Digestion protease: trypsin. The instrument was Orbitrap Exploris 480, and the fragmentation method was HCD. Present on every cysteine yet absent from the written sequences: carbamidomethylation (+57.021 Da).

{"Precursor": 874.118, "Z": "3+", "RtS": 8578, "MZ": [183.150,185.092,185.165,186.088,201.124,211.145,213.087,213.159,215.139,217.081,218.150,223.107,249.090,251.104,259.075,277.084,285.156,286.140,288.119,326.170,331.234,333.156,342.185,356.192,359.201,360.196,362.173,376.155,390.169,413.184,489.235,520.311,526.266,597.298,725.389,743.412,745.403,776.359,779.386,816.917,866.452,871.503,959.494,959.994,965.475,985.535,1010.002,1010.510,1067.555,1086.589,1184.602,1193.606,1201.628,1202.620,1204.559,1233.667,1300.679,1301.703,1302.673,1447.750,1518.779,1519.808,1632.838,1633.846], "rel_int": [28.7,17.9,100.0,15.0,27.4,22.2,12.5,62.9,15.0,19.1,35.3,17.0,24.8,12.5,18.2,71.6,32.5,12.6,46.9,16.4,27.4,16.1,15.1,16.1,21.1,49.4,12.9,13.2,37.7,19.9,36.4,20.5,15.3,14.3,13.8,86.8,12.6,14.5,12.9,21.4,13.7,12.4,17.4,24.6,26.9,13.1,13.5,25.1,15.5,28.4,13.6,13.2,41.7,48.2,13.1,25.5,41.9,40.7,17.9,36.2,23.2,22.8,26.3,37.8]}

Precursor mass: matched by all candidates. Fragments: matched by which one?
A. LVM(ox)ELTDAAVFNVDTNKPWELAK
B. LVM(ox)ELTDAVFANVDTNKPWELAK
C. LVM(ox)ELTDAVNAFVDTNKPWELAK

LVM(ox)ELTDAVNAFVDTNKPWELAK, choice C. Matched b and y ions stand at 14 for A, 16 for B and 18 for C.

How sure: 0.99
Fragment matches: [(185.165, "a2"), (186.088, "int NA"), (201.124, "y2-17"), (213.159, "b2"), (215.139, "int LT"), (217.081, "int TD"), (218.150, "y2"), (249.090, "int M(ox)E-28"), (259.075, "int M(ox)E-18"), (277.084, "int M(ox)E"), (285.156, "int AVN"), (286.140, "int DAV"), (288.119, "int TDA"), (331.234, "y3"), (333.156, "int NAF"), (342.185, "b3-18"), (356.192, "int AVNA"), (360.196, "b3"), (362.173, "int FVD"), (376.155, "int VM(ox)E"), (390.169, "int M(ox)EL"), (489.235, "b4"), (526.266, "int PWEL"), (597.298, "int PWELA"), (725.389, "y6-18"), (743.412, "y6"), (816.917, "y14(2+)"), (866.452, "y15(2+)"), (871.503, "y7"), (959.494, "y17(2+)"), (959.994, "y17(2+) 13C"), (985.535, "y8"), (1010.002, "y18(2+)"), (1010.510, "y18(2+) 13C"), (1086.589, "y9"), (1184.602, "y10-17"), (1193.606, "b21-17(2+)"), (1201.628, "y10"), (1300.679, "y11"), (1447.750, "y12"), (1518.779, "y13"), (1632.838, "y14"), (1633.846, "y14 13C")]